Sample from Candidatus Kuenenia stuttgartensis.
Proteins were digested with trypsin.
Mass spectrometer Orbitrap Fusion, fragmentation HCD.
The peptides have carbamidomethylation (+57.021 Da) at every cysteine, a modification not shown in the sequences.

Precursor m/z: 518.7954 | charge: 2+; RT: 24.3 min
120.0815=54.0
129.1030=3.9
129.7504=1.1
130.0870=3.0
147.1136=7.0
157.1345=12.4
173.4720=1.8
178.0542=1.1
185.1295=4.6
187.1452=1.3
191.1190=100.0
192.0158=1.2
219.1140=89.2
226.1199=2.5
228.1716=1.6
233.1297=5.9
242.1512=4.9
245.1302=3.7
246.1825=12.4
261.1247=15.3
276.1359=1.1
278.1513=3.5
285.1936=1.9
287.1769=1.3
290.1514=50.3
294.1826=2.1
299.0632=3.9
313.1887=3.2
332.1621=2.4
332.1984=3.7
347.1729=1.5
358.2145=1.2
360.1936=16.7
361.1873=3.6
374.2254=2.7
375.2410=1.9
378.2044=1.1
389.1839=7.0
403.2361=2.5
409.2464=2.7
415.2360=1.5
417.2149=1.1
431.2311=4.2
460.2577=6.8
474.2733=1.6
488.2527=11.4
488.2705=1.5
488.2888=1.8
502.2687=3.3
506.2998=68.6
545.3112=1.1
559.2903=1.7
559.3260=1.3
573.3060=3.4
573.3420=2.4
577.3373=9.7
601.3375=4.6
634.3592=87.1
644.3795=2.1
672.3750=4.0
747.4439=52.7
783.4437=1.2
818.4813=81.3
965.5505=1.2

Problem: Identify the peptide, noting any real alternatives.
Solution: AFALGAPYVK - 0.99

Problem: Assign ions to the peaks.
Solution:
  120.08 imm. F
  129.10 y1-18
  130.09 y1-17
  147.11 y1
  157.13 internal AL-28
  185.13 internal AL
  191.12 a2
  219.11 b2
  226.12 internal GAP
  228.17 y2-18
  233.13 internal PY-28
  242.15 internal ALG
  246.18 y2
  261.12 internal PY
  290.15 b3
  313.19 internal ALGA
  332.16 internal APY
  332.20 internal FAL
  360.19 internal PYV
  374.23 y7^2
  375.24 a4
  389.18 internal GAPY
  403.24 b4
  409.25 y3
  431.23 internal APYV
  460.26 b5
  488.29 y4-18
  506.30 y4
  577.34 y5
  634.36 y6
  747.44 y7
  818.48 y8
  965.55 y9